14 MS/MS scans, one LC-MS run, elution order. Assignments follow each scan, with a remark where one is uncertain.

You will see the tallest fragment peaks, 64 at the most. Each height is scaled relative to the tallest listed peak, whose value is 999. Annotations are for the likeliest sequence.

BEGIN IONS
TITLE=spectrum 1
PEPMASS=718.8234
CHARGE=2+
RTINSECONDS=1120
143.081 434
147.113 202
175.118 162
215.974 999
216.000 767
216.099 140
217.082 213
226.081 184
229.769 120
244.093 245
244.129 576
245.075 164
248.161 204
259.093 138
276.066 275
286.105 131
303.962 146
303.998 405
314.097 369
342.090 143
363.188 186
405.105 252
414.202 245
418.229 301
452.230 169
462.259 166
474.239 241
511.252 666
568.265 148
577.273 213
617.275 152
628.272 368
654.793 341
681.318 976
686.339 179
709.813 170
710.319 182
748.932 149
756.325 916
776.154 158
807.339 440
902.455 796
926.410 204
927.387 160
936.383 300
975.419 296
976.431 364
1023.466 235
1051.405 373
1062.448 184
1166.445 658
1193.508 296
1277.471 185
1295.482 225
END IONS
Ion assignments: no assignments
Rank 1: unassigned
Several fragments fit a peptide of similar m/z: AAEDDEDDDVDTK, 2+, precursor 719.28. Ions: b2 at 143.08; y1 at 147.11; y2 at 248.16; y3 at 363.19; y4 at 462.26; y7 at 807.34; y8 at 936.38; y9 at 1051.41; y11 at 1295.48

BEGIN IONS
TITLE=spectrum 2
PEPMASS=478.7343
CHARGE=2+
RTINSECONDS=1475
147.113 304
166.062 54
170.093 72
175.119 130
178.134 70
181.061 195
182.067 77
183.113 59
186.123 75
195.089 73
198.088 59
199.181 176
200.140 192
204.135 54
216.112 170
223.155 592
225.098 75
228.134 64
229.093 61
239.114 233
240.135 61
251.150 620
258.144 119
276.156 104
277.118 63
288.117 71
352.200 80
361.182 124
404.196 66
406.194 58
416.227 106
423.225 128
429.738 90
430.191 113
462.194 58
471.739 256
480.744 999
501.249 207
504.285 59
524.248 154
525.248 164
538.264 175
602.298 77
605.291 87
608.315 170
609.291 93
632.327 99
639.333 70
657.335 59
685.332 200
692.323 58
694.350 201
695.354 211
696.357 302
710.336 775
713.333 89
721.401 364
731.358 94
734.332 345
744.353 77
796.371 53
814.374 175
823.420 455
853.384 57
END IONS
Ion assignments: no assignments
Rank 1: no peptide assigned

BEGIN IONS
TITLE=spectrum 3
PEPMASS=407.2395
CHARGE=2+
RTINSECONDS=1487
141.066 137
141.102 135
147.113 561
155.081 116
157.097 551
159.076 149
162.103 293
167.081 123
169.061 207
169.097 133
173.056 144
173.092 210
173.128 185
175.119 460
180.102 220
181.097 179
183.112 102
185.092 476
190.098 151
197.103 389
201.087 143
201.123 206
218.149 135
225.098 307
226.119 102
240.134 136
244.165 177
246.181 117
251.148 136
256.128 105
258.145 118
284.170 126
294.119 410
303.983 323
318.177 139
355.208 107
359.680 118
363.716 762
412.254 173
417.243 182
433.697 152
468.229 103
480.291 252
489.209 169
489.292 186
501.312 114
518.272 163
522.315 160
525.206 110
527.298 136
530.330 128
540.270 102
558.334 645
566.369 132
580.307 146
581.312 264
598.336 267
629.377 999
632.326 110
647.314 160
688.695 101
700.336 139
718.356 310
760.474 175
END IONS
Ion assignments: no assignments
Rank 1: no peptide assigned

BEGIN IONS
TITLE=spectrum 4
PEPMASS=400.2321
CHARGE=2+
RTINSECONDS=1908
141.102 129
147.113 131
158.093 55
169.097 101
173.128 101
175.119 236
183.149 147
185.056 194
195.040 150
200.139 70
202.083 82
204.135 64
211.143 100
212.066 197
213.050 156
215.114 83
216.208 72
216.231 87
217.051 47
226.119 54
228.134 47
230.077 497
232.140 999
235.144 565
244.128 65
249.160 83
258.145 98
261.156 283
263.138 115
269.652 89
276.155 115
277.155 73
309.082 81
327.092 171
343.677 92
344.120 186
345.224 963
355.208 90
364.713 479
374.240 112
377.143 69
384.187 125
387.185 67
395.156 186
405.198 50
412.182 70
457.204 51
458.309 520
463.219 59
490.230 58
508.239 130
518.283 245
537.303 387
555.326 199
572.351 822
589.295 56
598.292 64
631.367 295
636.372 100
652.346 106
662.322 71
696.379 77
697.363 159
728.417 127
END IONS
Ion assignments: y1 +K at 147.11; y2 +E at 276.16; y3 +E at 405.20; y4 +L at 518.28; y5 +L at 631.37; y6 +P at 728.42; y6^2+ at 364.71; b2 +AP at 169.10; y2-18 at 258.15; y3-18 at 387.19; a2 at 141.10
Rank 1: APLLEEK 90%
Elemental formula: C36H62N8O12; Mass error: +1.2 ppm

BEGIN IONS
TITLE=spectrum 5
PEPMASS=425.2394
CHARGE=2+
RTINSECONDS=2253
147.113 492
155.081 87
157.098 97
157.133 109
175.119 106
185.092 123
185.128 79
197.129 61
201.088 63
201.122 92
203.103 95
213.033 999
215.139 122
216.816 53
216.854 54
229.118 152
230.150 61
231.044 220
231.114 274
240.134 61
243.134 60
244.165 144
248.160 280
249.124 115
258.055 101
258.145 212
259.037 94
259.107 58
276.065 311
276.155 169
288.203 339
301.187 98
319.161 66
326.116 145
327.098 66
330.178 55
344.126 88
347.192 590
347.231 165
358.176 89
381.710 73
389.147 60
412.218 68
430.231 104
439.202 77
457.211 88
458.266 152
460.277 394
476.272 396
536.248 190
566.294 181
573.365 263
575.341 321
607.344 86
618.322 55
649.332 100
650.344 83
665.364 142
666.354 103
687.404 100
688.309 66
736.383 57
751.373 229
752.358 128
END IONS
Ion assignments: y1 +K at 147.11; y3 +EA at 347.19; y4 +L at 460.28; y5 +F at 607.34; b2 +(+42.01)-TV at 243.13; y2-17 at 201.12; a2 at 215.14
Rank 1: (+42.01)-TVFLEAK 45% or (+42.01)-TVFLAEK 5%
These differ by one swap of neighbours.

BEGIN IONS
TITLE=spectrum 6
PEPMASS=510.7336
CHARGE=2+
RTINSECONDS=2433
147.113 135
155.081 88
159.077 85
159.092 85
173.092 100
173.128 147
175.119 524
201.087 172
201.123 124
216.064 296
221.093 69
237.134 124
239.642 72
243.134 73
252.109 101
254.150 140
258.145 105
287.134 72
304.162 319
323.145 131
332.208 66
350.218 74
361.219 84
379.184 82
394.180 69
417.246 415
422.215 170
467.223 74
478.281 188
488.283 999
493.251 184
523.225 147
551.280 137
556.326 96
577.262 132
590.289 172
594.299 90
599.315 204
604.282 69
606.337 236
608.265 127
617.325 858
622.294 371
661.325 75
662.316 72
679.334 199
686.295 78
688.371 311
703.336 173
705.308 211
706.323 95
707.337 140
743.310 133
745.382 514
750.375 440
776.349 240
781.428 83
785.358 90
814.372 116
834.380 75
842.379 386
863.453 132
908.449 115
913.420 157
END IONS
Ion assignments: no assignments
Rank 1: unknown
Several fragments fit a peptide of similar m/z: VGGHAAEYGAEALER, 3+, precursor 510.58. Ions: y1 at 175.12; y2 at 304.16; y3 at 417.25; b5 at 422.22; y4 at 488.28; b6 at 493.25; y5 at 617.33; b7 at 622.29; y7 at 745.38; b8 at 785.36; b9 at 842.38; y8 at 908.45; b10 at 913.42

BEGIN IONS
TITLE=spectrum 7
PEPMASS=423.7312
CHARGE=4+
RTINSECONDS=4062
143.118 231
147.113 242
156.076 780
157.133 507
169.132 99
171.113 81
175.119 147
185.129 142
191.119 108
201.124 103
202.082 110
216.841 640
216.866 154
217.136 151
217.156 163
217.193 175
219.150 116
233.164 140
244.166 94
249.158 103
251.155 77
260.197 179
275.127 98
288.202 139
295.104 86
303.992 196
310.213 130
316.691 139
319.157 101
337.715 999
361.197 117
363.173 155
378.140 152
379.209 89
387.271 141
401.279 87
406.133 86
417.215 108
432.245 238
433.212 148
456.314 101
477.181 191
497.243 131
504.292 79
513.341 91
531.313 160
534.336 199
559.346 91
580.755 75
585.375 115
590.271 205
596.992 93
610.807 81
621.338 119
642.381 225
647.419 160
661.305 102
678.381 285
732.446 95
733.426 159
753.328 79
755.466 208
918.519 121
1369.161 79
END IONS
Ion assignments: no assignments
Rank 1: no reliable match

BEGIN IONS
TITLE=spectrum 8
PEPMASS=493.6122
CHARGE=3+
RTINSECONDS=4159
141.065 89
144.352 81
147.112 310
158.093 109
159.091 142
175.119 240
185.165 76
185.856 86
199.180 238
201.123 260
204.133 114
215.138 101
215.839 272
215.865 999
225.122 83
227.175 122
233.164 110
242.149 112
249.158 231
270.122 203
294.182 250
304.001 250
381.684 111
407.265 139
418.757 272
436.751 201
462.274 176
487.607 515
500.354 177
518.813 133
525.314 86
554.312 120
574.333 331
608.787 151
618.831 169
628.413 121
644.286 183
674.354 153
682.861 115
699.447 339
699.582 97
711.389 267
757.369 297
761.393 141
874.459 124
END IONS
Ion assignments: y1 +R at 175.12; y4 +VLL at 500.35; y5 +Q at 628.41; y6 +A at 699.45; y7^2+ +H at 418.76; y8^2+ +S at 462.27; y9^2+ +L at 518.81; y1-17 at 158.09; y10-17^2+ at 574.33; b6-18^2+ at 381.68; precursor-18^3+ at 487.61; immonium W at 159.09
Rank 1: QWQLSHAQVLLR 98%
Elemental formula: C67H107N21O17; Mass error: -0.4 ppm

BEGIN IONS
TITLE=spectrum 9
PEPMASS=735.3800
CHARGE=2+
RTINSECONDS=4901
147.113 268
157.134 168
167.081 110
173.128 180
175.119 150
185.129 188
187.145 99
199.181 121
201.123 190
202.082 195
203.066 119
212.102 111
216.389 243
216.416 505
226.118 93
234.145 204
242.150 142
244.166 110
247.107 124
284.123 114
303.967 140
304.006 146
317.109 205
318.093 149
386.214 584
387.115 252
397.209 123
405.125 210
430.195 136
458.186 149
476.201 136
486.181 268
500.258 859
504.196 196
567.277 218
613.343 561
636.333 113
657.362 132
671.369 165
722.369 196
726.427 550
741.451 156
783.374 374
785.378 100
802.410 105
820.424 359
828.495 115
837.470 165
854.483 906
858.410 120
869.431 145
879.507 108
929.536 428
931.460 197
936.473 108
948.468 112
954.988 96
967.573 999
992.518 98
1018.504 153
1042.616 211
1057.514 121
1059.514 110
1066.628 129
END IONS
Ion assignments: no assignments
Rank 1: not identified
Several fragments fit a peptide of similar m/z: SDDSVIQLLNPNR, 2+, precursor 735.88. Ions: y1 at 175.12; b2 at 203.07; b3 at 318.09; y3 at 386.21; b4 at 405.13; y4 at 500.26; b5 at 504.20; y5 at 613.34; y6 at 726.43; y7 at 854.48; y8 at 967.57

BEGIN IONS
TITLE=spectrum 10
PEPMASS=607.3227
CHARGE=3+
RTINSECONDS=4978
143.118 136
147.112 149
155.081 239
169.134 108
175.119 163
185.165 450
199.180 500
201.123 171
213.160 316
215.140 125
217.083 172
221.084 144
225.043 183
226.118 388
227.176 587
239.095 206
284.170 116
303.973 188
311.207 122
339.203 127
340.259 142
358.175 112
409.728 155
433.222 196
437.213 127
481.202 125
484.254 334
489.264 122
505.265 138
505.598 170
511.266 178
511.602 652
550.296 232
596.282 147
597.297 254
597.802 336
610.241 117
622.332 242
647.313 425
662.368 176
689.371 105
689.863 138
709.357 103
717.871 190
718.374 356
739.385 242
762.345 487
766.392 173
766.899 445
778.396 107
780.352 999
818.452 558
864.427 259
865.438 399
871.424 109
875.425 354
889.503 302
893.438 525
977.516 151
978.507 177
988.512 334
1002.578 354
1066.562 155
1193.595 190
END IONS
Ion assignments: no assignments
Rank 1: no reliable match

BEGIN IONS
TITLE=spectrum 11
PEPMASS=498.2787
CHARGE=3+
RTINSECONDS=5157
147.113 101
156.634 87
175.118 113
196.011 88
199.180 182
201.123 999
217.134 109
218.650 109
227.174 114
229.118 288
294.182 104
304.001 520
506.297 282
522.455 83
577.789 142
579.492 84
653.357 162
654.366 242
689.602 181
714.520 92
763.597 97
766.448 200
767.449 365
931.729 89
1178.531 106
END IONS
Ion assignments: no assignments
Rank 1: none found

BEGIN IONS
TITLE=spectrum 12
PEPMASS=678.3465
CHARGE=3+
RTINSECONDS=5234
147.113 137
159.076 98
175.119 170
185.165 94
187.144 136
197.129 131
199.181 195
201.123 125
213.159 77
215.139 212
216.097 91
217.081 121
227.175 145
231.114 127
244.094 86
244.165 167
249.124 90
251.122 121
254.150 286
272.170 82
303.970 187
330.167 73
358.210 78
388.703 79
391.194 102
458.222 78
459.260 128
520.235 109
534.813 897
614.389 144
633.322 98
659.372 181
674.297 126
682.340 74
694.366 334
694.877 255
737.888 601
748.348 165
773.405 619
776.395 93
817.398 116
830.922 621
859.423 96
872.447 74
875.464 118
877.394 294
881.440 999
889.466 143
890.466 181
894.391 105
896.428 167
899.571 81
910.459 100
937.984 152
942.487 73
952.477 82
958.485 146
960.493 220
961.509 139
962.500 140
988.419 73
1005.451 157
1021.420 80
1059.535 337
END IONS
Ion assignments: y1 +R at 175.12; y9^2+ at 534.81; y12^2+ +GFD at 694.37; y13^2+ +S at 737.89; y14^2+ +A at 773.41; y15^2+ +D at 830.92; y16^2+ +T at 881.44; y17^2+ +I at 937.98; b2 +GT at 159.08; y16-18^2+ at 872.45; b3-18 at 254.15; a3 at 244.17; internal VL-28 at 185.17; internal TI-28 at 187.14; internal TI-18 at 197.13; internal VL at 213.16; internal TI at 215.14; internal ASG at 216.10; internal TD at 217.08; internal ITD at 330.17
Rank 1: GTITDASGFDPLRDAEVLR 90%
Elemental formula: C87H141N25O31; Mass error: -2.4 ppm

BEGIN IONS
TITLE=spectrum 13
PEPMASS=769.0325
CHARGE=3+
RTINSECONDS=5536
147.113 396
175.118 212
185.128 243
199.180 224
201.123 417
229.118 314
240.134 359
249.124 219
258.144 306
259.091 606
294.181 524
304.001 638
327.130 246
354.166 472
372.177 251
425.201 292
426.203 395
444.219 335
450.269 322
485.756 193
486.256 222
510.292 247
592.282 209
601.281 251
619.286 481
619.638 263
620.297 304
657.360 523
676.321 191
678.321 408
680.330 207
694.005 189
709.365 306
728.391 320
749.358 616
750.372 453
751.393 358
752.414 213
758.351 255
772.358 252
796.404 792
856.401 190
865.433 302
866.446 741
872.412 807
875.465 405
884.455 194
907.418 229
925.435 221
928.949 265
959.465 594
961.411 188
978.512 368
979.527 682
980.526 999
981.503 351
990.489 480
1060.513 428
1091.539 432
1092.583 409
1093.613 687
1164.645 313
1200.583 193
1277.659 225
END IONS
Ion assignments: no assignments
Rank 1: not identified
Several fragments fit a peptide of similar m/z: GTSVDGHSLASSNTDFAFSLYK, 3+, precursor 768.70. Ions: y1 at 147.11; y4 at 510.29; y5 at 657.36; y7 at 875.47; b10 at 925.44; y8 at 990.49; y9 at 1091.54

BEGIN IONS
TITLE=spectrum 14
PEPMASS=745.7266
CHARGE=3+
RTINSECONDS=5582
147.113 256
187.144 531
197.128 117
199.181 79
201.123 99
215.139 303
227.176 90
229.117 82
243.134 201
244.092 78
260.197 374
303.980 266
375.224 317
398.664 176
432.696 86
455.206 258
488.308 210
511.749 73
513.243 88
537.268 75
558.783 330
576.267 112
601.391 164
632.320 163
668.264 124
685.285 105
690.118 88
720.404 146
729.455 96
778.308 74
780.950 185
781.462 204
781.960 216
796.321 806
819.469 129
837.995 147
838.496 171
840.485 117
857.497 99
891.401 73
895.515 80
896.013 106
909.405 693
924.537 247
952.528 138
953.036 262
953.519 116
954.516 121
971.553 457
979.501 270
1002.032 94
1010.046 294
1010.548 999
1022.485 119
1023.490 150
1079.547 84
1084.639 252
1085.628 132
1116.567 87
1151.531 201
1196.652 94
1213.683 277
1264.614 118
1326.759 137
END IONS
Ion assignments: no assignments
Rank 1: unidentified
Several fragments fit a peptide of similar m/z: DLFHC(+57.02)VSFTLPR, 2+, precursor 746.37. Ions: b2 at 229.12; b4 at 513.24; y6 at 720.40; y7 at 819.47; y8 at 979.50; y9 at 1116.57

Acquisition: The sample originates from Bos taurus. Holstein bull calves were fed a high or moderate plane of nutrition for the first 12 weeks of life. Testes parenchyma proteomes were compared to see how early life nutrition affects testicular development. The sample: material: testes parenchyma. Proteolysis was carried out with trypsin. Note that the data were acquired on Q Exactive with HCD fragmentation.